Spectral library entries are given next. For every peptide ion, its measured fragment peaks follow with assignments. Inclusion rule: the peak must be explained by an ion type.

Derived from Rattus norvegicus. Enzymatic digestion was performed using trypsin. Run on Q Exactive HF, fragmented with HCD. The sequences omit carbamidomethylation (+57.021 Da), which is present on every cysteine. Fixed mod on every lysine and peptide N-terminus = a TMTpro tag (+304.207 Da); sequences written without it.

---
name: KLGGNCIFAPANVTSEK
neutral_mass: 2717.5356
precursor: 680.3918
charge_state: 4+
mzs: [619.863,676.405,451.320,749.939,283.140,120.081,667.395,768.443,785.458,539.848,169.097,580.363,305.215,141.102,369.262,425.804,382.209,186.124,454.315,482.826,562.353,189.087,171.077,354.177,737.517,434.258,214.119,161.092]
intensities: [100,61,55,47,42,37,33,32,29,28,27,24,17,16,11,10,9,8,7,7,6,5,5,5,5,4,4,4]
annotation: ["b6++","b7++","y1","b8++","int(PAN)","F immonium","y3","y4","b9++","b5++","int(AP)","y2","whole tag","int(AP-CO)","b1++","b2++","int(PANV)","int(NV-CO)","b3++","b4++","y2-H2O","int(TS)","int(TS-H2O)","int(APAN)","b1","y5++","int(NV)","int(TS-CO)"]
Chance of being right: 99%